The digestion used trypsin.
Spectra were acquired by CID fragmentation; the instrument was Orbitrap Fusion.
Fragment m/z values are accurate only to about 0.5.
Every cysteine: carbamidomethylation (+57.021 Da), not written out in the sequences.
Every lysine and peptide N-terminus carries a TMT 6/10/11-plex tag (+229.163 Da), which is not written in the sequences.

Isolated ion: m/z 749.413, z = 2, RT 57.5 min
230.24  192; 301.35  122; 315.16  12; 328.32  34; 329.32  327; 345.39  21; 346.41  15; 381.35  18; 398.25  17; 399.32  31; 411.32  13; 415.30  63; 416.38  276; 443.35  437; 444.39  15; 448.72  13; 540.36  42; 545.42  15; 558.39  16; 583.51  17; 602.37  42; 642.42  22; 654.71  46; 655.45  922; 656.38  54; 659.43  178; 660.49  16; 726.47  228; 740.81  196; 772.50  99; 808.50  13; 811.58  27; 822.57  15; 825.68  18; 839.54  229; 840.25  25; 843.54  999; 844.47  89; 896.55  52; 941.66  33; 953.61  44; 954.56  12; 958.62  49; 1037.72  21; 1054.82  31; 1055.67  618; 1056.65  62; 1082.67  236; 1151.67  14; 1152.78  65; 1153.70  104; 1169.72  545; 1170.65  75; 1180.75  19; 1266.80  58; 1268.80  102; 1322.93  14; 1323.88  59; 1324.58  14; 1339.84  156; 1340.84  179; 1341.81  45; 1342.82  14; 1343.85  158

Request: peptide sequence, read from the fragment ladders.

The precursor, m/z 749.413 with charge state 2+, has neutral mass 1496.811 Da.

We read the y series from the C-terminus, starting from water plus a proton (19.018):
y? 345.39: +326.37 = maybe Y + Y
y? 416.38: +70.99 = A
y? 545.42: +129.04 = E
y? 602.37: +56.95 = G
y? 659.43: +57.06 = G
y? 772.50: +113.07 = L/I
y? 843.54: +71.04 = A
y? 958.62: +115.08 = D
y? 1055.67: +97.05 = P
y? 1169.72: +114.05 = N
Difference between MH+ and the last y ion: 328.10 = V with the terminal +229.16

b ladder as read from the N-terminus, with a proton (1.007) as the base:
b1 329.32: +328.31 = V with the terminal +229.16
b2 443.35: +114.03 = N
b3 540.36: +97.01 = P
b4 655.45: +115.09 = D
b5 726.47: +71.02 = A
b6 839.54: +113.07 = L/I
b7 896.55: +57.01 = G
b8 953.61: +57.06 = G
b9 1082.67: +129.06 = E
b10 1153.70: +71.03 = A
b11 1266.80: +113.10 = L/I
b12 1323.88: +57.08 = G
Subtracting water and the last b ion from MH+: 155.93 = R

The matching peptide is VNPDAIGGEALGR; 1496.815 Da is its calculated mass. These steps cannot tell L from I.

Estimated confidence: 0.99
Fragment ions:
- 301.35: a1
- 328.32: y3-NH3
- 329.32: b1
- 345.39: y3
- 399.32: y4-NH3
- 415.30: a2
- 416.38: y4
- 443.35: b2
- 444.39: b2 M+1
- 540.36: b3
- 545.42: y5
- 602.37: y6
- 642.42: y7-NH3
- 655.45: b4
- 656.38: b4 M+1
- 659.43: y7
- 660.49: y7 M+1
- 726.47: b5
- 740.81: precursor-H2O++
- 772.50: y8
- 811.58: a6
- 822.57: b6-NH3
- 839.54: b6
- 843.54: y9
- 844.47: y9 M+1
- 896.55: b7
- 941.66: y10-NH3
- 953.61: b8
- 954.56: b8 M+1
- 958.62: y10
- 1037.72: y11-H2O
- 1055.67: y11
- 1056.65: y11 M+1
- 1082.67: b9
- 1151.67: y12-H2O
- 1152.78: y12-NH3
- 1153.70: b10
- 1169.72: y12
- 1170.65: y12 M+1
- 1266.80: b11
- 1323.88: b12